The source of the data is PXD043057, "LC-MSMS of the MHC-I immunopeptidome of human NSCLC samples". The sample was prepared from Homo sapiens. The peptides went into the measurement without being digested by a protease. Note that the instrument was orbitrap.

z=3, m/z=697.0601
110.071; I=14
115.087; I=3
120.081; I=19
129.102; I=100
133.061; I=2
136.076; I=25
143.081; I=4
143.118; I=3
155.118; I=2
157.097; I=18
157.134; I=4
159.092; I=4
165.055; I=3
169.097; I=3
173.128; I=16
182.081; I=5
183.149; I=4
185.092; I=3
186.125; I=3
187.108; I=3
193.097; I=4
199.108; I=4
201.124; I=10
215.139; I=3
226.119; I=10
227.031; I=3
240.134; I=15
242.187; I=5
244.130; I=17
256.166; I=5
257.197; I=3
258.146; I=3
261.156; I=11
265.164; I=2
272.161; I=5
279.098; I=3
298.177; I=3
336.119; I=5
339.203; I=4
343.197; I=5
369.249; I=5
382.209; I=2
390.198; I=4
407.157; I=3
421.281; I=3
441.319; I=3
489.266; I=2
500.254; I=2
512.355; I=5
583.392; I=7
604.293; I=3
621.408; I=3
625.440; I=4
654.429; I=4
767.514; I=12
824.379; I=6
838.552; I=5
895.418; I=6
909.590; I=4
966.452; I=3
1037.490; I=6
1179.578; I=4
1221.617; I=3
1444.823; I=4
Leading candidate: GVSLAALKKALAAAGYDVEKN
Match probability: 99%
Lower-ranked matches: none
PTMs: none; Chemical formula: C93H157N25O29; Precursor error: +0.3 ppm
Assignments: 115.087 -> int AA-CO | 129.102 -> a2 | 133.061 -> y1 | 136.076 -> imm(Y) | 143.081 -> int AA | 157.097 -> b2 | 169.097 -> int VS-H2O | 173.128 -> int SL-CO | 187.108 -> int VS | 201.124 -> int SL | 226.119 -> b3-H2O | 240.134 -> int EK-H2O | 242.187 -> int LK | 244.130 -> b3 | 256.166 -> int LAA | 257.197 -> int KK | 258.146 -> int EK | 261.156 -> y2 | 272.161 -> int SLA | 279.098 -> int YD | 336.119 -> int GYD | 339.203 -> b4-H2O | 343.197 -> int SLAA | 369.249 -> int LAAL | 390.198 -> y3 | 407.157 -> int AGYD | 441.319 -> int ALKK | 489.266 -> y4 | 604.293 -> y5 | 824.379 -> y7 | 895.418 -> y8 | 966.452 -> y9 | 1037.490 -> y10 | 1221.617 -> y12